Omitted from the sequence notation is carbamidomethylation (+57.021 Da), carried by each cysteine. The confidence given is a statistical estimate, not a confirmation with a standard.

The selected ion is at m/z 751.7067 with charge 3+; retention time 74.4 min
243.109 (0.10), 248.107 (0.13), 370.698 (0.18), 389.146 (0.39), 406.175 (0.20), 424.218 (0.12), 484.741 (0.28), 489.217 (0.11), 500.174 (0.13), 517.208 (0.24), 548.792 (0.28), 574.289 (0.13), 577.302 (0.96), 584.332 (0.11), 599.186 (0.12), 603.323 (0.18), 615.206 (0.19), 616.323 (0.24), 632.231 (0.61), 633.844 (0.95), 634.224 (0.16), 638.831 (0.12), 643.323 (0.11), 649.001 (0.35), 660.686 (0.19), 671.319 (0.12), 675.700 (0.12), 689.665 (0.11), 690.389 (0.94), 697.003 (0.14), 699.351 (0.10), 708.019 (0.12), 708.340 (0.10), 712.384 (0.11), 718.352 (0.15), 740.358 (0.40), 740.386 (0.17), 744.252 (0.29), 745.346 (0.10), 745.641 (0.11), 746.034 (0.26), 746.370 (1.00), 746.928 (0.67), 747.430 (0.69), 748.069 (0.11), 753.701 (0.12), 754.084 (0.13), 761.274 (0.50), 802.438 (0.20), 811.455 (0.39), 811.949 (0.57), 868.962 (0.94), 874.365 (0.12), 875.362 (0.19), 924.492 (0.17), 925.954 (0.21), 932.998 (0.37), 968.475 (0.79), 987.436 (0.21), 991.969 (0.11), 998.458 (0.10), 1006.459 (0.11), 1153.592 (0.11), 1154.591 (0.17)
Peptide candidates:
1. [Gln->pyro-Glu]-QYNQDEIILGKPMHEWLR	99%
Monoisotopic mass: 2252.1048 Da; Matched intensity: 65%; Backbone bonds with an ion: 11 of 17; Residues the ladder does not order: Q1-N3, P12-M13, E15-R18
Assignments: 603.323 -> y4; 740.386 -> y5 +H; 370.698 -> y5 2+; 968.475 -> y7 +PM; 484.741 -> y7 2+; 548.792 -> y8 2+ +K; 1153.592 -> y9 +G; 577.302 -> y9 2+; 633.844 -> y10 2+ +L; 690.389 -> y11 2+ +I; 746.928 -> y12 2+ +I; 811.455 -> y13 2+ +E; 868.962 -> y14 2+ +D; 932.998 -> y15 2+ +Q; 389.146 -> b3 +[Gln->pyro-Glu]-QYN; 517.208 -> b4 +Q; 632.231 -> b5 +D; 761.274 -> b6 +E; 874.365 -> b7 +I; 987.436 -> b8 +I; 643.323 -> b11 2+ +LGK; 802.438 -> y13-H2O 2+; 924.492 -> y15-NH3 2+; 500.174 -> b4-NH3; 615.206 -> b5-NH3; 744.252 -> b6-NH3; 746.034 -> precursor-NH3 3+; 243.109 -> NQ internal; 406.175 -> YNQ internal; 747.430 -> y12 2+ 13C

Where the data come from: The sample derives from Adineta vaga. Conditions of this sample: material: whole animal soluble protein extract. The enzyme used for digestion was trypsin. Spectra from timsTOF Pro.